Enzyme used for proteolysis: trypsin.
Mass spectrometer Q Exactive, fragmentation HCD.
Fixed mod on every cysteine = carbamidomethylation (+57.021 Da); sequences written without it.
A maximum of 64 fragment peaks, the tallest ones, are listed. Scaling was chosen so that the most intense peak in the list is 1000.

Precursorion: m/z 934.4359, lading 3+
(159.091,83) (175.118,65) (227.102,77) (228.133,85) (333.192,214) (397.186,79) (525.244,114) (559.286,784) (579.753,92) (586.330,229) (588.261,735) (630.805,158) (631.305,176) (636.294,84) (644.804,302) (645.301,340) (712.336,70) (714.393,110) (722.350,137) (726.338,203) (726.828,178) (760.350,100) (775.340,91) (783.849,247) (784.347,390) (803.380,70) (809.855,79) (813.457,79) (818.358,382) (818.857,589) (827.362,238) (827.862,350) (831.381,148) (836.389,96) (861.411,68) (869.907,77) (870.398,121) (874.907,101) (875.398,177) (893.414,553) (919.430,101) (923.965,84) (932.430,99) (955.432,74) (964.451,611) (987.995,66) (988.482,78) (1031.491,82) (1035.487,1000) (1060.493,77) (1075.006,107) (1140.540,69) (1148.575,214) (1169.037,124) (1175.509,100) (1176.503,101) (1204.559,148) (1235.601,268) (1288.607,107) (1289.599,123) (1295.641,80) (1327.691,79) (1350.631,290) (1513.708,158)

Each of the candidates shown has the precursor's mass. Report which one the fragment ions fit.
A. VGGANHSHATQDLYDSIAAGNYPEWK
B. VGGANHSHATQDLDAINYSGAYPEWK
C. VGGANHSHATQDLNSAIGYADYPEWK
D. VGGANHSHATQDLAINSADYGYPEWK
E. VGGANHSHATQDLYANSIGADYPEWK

The answer is A. Matched ions (b and y): 23 for A, 12 for B, 12 for C, 12 for D and 14 for E.

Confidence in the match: 0.99
What each peak is: 333.19 [y2 +WK], 559.29 [y4 +PE], 722.35 [y5 +Y], 836.39 [y6 +N], 893.41 [y7 +G], 964.45 [y8 +A], 1035.49 [y9 +A], 1148.58 [y10 +I], 1235.60 [y11 +S], 1350.63 [y12 +D], 1513.71 [y13 +Y], 760.35 [b8], 831.38 [b9 +A], 932.43 [b10 +T], 1060.49 [b11 +Q], 1175.51 [b12 +D], 588.26 [b12^2], 1288.61 [b13 +L], 644.80 [b13^2], 726.34 [b14^2 +Y], 783.85 [b15^2 +D], 827.36 [b16^2 +S], 919.43 [b18^2 +IA], 875.40 [y7-18], 579.75 [b12-17^2], 636.29 [b13-17^2], 775.34 [b15-17^2], 818.36 [b16-18^2], 818.86 [b16-17^2], 874.91 [b17-18^2], 227.10 [int PE], 159.09 [immonium W], 645.30 [b13^2 13C], 784.35 [b15^2 13C], 827.86 [b16^2 13C], 1176.50 [b12 13C]